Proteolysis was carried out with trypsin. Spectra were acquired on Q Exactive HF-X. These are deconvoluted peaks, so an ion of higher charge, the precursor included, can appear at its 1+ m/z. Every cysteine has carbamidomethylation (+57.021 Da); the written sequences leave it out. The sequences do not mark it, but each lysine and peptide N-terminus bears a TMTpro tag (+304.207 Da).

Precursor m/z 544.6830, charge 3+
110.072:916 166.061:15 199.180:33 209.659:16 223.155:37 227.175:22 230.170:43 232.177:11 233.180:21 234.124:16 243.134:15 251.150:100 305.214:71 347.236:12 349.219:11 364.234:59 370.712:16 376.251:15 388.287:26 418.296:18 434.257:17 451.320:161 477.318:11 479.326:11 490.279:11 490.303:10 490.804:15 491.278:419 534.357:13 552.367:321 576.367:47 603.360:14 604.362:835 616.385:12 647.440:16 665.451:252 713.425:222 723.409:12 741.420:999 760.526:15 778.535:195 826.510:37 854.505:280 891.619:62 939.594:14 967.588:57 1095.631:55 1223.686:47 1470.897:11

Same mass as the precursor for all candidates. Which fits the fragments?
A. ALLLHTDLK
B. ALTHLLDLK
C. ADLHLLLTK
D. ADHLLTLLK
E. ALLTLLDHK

C

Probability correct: 99%
Peaks accounted for: {"b4": 741.42, "imm H": 110.07, "b3": 604.36, "b2": 491.28, "y2": 552.37, "b5": 854.51, "y3": 665.45, "a4": 713.43, "y4": 778.54, "y1": 451.32, "internal-LH": 251.15, "tag ion": 305.21, "y5": 891.62, "internal-LHL": 364.23, "b6": 967.59, "a3": 576.37, "a5": 826.51, "internal-LH-CO": 223.16, "internal-LL-CO": 199.18, "internal-LL": 227.18, "y3-H2O": 647.44, "y4-H2O": 760.53, "b1": 376.25, "a6": 939.59, "y2-H2O": 534.36, "b4-H2O": 723.41, "internal-LHLL": 477.32}